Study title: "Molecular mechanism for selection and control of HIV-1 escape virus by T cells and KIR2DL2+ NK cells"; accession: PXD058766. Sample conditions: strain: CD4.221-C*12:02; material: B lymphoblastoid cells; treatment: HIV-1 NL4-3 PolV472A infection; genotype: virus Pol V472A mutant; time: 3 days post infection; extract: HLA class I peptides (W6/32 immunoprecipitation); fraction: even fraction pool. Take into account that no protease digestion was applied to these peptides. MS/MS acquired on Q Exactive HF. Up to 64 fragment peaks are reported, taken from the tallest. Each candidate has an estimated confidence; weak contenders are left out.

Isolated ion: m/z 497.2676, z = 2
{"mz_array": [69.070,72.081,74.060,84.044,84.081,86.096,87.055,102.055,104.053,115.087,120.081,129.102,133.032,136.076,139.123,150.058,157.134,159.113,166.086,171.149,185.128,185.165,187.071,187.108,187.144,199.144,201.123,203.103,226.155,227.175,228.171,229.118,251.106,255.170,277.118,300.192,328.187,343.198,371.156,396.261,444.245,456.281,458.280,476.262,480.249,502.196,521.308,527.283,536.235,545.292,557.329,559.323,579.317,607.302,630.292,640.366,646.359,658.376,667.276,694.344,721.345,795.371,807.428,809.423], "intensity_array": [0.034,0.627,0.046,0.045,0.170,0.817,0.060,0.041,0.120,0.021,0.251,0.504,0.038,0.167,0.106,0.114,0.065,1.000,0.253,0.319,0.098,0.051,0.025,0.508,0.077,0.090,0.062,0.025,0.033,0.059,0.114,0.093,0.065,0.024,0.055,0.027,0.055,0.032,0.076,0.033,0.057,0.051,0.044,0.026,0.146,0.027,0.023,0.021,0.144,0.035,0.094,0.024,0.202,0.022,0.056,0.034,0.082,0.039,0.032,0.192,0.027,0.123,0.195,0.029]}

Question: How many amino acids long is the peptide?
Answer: 9 residues in total.

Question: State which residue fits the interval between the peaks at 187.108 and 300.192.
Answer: Subtraction gives 113.084, which matches the residue mass of leucine or isoleucine (L/I) (113.084).

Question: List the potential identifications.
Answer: SVIDVKTTM [99%]

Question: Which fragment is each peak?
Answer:
- 150.058: y1
- 251.106: y2
- 480.249: y4
- 579.317: y5
- 694.344: y6
- 807.428: y7
- 187.108: b2
- 300.192: b3
- 159.113: a2
- 201.123: int(ID-CO)
- 203.103: int(TT)
- 228.171: int(VK)
- 229.118: int(ID)
- 328.187: int(VID)
- 343.198: int(DVK)
- 444.245: int(DVKT)
- 456.281: int(IDVK)
- 72.081: imm. V
- 74.060: imm. T
- 84.081: imm. K-NH3
- 86.096: imm. L/I
- 104.053: imm. M